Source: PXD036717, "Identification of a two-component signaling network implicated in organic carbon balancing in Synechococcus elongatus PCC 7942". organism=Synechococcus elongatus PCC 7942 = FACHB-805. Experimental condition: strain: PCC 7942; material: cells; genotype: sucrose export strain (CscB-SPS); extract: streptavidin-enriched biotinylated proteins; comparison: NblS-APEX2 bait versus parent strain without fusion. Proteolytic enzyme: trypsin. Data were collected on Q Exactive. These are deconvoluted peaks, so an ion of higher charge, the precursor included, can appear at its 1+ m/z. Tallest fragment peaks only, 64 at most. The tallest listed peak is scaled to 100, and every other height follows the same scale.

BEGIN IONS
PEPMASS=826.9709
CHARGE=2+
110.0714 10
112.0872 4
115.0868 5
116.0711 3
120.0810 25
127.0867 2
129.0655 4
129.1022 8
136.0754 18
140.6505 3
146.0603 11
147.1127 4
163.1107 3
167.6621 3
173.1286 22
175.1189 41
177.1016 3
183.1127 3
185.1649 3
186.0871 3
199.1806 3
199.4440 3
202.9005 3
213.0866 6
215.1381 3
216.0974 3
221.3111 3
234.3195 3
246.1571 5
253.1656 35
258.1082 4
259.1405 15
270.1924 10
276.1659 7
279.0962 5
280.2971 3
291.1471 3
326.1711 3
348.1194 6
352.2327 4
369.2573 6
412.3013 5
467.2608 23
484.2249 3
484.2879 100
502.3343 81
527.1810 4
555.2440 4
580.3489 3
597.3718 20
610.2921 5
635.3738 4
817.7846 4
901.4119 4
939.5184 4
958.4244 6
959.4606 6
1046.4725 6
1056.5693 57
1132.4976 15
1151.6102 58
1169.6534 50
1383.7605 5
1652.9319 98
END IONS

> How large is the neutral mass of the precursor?
From (m/z − 1.00728) × 2 we get 1651.927 Da.

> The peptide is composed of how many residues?
The peptide has 15 residues.

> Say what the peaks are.
175.1189 (y_1), 276.1659 (y_2), 502.3343 (y_4), 1056.5693 (y_10), 1169.6534 (y_11), 270.1924 (b_2), 369.2573 (b_3), 484.2879 (b_4), 597.3718 (b_5), 939.5184 (b_9), 1151.6102 (b_11), 259.1405 (y_2-NH3), 253.1656 (b_2-NH3), 352.2327 (b_3-NH3), 467.2608 (b_4-NH3), 580.3489 (b_5-NH3), 1652.9319 (parent), 213.0866 (PD internal), 215.1381 (IT internal), 326.1711 (DLP internal), 555.2440 (PGTSPD internal), 112.0872 (immonium R-NH3)

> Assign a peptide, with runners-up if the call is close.
LRVDLPGTSPDLITR, probability 99%

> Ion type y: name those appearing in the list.
y1, y2, y4, y10 and y11.

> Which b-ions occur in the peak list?
b2, b3, b4, b5, b9 and b11.

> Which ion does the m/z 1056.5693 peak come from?
The ion at m/z 1056.5693 is y_10, corresponding to the last 10 residues (PGTSPDLITR), charge 1+.

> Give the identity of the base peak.
The signal at m/z 484.2879 corresponds to b_4, namely the first 4 residues (LRVD), charge 1+.